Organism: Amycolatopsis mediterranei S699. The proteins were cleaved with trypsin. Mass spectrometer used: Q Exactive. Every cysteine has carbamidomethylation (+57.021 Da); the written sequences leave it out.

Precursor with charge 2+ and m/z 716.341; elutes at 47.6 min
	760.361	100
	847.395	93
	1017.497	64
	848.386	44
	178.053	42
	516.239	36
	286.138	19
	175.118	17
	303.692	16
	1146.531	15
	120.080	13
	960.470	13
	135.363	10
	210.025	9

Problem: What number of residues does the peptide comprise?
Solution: Number of residues: 13.

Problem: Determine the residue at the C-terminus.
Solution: R (arginine).

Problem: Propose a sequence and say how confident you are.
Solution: DGLEGLSPFPEDR
Confidence: secure

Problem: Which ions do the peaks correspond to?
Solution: 175.118 y1 | 516.239 y4 | 760.361 y6 | 847.395 y7 | 960.470 y8 | 1017.497 y9 | 1146.531 y10 | 286.138 b3 | 120.080 F immonium